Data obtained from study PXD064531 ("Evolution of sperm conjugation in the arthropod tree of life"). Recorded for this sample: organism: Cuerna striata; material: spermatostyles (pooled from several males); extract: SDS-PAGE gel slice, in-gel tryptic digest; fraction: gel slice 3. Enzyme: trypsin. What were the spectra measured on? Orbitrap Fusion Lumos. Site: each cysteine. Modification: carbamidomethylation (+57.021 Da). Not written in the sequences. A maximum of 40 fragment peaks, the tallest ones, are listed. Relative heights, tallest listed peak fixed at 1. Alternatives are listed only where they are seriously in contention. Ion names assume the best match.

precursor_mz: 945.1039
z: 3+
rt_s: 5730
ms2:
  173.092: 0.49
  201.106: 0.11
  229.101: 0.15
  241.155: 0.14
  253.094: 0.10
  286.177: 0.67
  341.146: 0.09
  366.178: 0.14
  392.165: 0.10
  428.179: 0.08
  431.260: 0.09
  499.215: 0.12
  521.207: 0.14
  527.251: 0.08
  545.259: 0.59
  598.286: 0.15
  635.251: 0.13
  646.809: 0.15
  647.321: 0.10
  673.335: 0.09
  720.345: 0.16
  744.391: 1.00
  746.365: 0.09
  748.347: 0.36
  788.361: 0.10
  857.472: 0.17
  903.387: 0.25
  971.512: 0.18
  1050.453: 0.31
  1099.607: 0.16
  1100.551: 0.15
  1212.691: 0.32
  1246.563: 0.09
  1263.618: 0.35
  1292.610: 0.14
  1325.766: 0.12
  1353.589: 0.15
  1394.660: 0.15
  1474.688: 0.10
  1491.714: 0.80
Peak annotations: y5 (545.259); y11 2+ (598.286); y12 +P (1292.610); y12 2+ (646.809); b2 +DH (253.094); b3 +L (366.178); b7 (788.361); b8 +D (903.387); b9 +F (1050.453); y5-H2O (527.251); b12-H2O (1353.589); int. NPE (341.146)
Rank 1: DHLSTFSDFYASLGPPNPENVPEDGK, 90%
Intensity explained: 25%
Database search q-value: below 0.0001
Precursor neutral mass: 2832.290 Da